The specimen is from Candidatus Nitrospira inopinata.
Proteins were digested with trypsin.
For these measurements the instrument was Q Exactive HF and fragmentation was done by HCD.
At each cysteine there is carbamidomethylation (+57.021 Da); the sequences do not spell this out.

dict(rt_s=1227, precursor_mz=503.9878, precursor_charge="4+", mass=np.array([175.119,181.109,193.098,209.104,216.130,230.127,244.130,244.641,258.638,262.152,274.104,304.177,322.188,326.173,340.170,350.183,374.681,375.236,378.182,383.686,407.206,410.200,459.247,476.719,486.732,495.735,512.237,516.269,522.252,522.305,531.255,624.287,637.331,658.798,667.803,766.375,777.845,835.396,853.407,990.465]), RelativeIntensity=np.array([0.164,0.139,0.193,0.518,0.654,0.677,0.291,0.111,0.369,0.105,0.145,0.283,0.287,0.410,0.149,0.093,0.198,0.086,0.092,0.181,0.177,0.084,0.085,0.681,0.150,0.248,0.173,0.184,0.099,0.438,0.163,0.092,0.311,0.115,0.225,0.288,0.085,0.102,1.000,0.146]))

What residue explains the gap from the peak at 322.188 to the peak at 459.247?
The gap equals 137.059 and corresponds to histidine (H), which has a residue mass of 137.059.

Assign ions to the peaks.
{"y1": 175.119, "y2": 262.152, "y3": 375.236, "y4": 522.305, "y5": 637.331, "y7": 853.407, "y8": 990.465, "y8++": 495.735, "y9++": 531.255, "y12++": 667.803, "y14++": 777.845, "b2": 209.104, "b3": 322.188, "b4": 459.247, "b4++": 230.127, "b5": 516.269, "b5++": 258.638, "b6++": 340.170, "b7++": 383.686, "b9++": 476.719, "b10++": 512.237, "b12++": 624.287, "y7-H2O": 835.396, "y8-H2O++": 486.732, "y9-H2O++": 522.252, "y12-H2O++": 658.798, "b3-H2O": 304.177, "b7-H2O++": 374.681, "b8-H2O++": 410.200, "a2": 181.109, "internal SAD": 274.104}

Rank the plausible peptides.
HALHGYSADAHSEDFLSR
Assignment confidence: 99%